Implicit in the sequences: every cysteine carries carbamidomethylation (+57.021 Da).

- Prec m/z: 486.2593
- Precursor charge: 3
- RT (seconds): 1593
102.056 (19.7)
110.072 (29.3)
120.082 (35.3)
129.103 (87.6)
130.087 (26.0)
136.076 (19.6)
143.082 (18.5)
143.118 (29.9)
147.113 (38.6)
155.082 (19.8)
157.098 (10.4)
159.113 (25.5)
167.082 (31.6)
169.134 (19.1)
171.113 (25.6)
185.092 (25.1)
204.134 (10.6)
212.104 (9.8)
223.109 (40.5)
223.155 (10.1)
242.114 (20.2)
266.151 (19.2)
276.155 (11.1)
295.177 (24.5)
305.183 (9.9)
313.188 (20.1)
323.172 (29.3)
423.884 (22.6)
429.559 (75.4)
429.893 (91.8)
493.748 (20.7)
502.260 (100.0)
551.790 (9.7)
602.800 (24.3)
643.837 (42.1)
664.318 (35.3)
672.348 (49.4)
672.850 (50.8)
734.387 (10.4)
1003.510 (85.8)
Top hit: LGPSVPNKTEETGK 99%
Mods: none; Chemical formula: C62H105N17O23; Mass error: -0.6 ppm; Share of listed intensity explained: 65%; Organism: Homo sapiens; Observed mass: 1455.756 Da; Residues whose order the peaks leave open: P3-S4, P6-K8, T9-E11
Matched peaks: E immonium 102.056 | y(1)-H2O 129.103 | y(1)-NH3 130.087 | a(2) 143.118 | y(1) 147.113 | b(2) 171.113 | y(2) 204.134 | internal-GPS 242.114 | y(3) 305.183 | y(12)+++ 429.559 | y(12)+++ isotope 429.893 | y(9)-NH3++ 493.748 | y(9)++ 502.260 | y(10)++ 551.790 | y(12)++ 643.837 | y(6) 664.318 | y(13)++ 672.348 | y(13)++ isotope 672.850 | y(9) 1003.510

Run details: Organism(s): Homo sapiens. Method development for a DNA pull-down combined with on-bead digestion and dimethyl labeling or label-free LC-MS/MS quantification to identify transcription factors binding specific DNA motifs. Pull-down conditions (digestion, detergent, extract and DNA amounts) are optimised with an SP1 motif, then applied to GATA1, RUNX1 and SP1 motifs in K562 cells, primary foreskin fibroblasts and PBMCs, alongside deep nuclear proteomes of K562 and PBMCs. Experimental condition: treatment: SP1 motif DNA; method: label-free; reduction/alkylation: TCEP and MMTS. The protease here was trypsin. Fragmentation used: HCD.